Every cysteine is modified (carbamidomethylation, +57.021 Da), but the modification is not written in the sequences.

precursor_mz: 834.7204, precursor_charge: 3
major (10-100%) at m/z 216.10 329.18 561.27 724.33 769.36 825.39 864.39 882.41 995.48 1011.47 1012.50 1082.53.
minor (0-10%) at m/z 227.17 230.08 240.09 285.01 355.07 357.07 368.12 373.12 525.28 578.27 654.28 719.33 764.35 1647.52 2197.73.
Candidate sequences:
#1 TNIFADDNVSSSNAALGTYASNNR (0.90)
Mods: none
Elemental formula: C103H160N32O41
Precursor mass error: -1.0 ppm
Matched intensity: 60%
Bonds covered: 7 of 23
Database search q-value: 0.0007
From protein: TonB-dependent Receptor Plug Domain (SAMN05444388_10978, A0A1M5S0F2)
Residues: 892-915
Species: Flavobacterium johnsoniae
Residues whose order the peaks leave open: T1-N2, F4-A15, A20-R24
Peak labels: b2 at 216.10 | internal-DN at 230.08 | b3 at 329.18 | y5 at 561.27 | y6 at 724.33 | y7 at 825.39 | y8-H2O at 864.39 | y8 at 882.41 | y9 at 995.48

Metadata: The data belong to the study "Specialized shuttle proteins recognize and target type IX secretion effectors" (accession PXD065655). Sample species: Flavobacterium johnsoniae. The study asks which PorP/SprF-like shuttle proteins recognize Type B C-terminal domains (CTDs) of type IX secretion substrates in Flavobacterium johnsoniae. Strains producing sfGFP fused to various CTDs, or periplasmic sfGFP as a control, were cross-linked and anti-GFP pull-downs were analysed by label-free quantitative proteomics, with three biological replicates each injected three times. Sample details: strain: CJ1827 (streptomycin-resistant derivative of ATCC 17061); material: cell lysate; medium: Casitone Yeast Extract (CYE); extract: anti-GFP co-immunoprecipitation after DSSO cross-linking. Protein cleavage by trypsin. Instrument used: Q Exactive Plus. Processing: isotope clusters collapsed and converted to charge 1; other peaks left as measured.